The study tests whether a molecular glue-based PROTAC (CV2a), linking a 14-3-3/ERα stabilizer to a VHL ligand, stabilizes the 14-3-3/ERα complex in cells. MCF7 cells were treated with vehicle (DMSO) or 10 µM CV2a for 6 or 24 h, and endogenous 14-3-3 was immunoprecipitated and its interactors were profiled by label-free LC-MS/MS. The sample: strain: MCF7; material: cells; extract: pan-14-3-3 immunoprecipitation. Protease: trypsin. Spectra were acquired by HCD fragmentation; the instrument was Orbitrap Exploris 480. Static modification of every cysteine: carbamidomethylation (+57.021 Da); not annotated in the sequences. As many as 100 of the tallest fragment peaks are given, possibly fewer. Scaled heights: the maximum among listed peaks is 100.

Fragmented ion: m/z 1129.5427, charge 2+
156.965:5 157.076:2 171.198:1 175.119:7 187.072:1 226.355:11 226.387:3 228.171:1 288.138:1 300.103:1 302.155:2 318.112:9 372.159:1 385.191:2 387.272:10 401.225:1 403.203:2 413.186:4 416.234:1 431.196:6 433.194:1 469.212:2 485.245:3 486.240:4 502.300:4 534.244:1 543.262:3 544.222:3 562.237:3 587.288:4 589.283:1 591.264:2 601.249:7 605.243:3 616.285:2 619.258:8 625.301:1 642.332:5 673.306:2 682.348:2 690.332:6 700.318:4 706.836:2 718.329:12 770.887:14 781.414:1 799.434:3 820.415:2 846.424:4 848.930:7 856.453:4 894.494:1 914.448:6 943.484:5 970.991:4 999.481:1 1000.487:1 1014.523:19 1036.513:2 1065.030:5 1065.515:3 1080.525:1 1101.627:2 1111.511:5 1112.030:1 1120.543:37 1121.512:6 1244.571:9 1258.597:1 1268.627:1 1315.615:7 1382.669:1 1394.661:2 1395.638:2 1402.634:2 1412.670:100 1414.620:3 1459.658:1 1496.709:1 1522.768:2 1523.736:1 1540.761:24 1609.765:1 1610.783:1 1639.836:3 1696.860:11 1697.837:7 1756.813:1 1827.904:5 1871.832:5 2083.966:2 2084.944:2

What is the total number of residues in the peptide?
Number of residues: 22.

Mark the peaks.
175.12  y1 +R
387.27  y3 +LV
502.30  y4 +D
799.43  y7 +PAE
856.45  y8 +G
1014.52  y10 +AS
1258.60  y12 +ED
1412.67  y14 +PG
706.84  y14++
1540.76  y15 +K
770.89  y15++
1639.84  y16 +V
820.42  y16++
1696.86  y17 +G
848.93  y17++
1827.90  y18 +M
914.45  y18++
970.99  y19++ +L
1036.51  y20++ +M
1065.03  y21++ +G
187.07  b2 +EG
318.11  b3 +M
431.20  b4 +L
562.24  b5 +M
619.26  b6 +G
718.33  b7 +V
846.42  b8 +K
943.48  b9 +P
1000.49  b10 +G
1244.57  b12 +ED
1315.62  b13 +A
1402.63  b14 +S
1459.66  b15 +G
1871.83  b19
2083.97  b21 +LV
781.41  y7-H2O
1394.66  y14-H2O
1395.64  y14-NH3
1522.77  y15-H2O
1523.74  y15-NH3
300.10  b3-H2O
413.19  b4-H2O
544.22  b5-H2O
601.25  b6-H2O
700.32  b7-H2O
403.20  a4
534.24  a5
591.26  a6
690.33  a7
1120.54  precursor-H2O++
228.17  VK internal
288.14  MGV internal
302.16  GML internal
401.23  LMGV internal
416.23  MGVK internal
433.19  GMLM internal

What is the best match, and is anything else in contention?
EGMLMGVKPGEDASGPAEDLVR
Reliability: 0.99

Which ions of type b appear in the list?
b2, b3, b4, b5, b6, b7, b8, b9, b10, b12, b13, b14, b15, b19 and b21.

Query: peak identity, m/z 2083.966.
m/z 2083.966 is b21: the first 21 residues (EGMLMGVKPGEDASGPAEDLV), charge 1+.

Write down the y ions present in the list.
y1, y3, y4, y7, y8, y10, y12, y14, y15, y16, y17, y18, y19, y20 and y21.

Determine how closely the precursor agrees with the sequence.
Calculated m/z: 1129.5432; error: -0.5 ppm.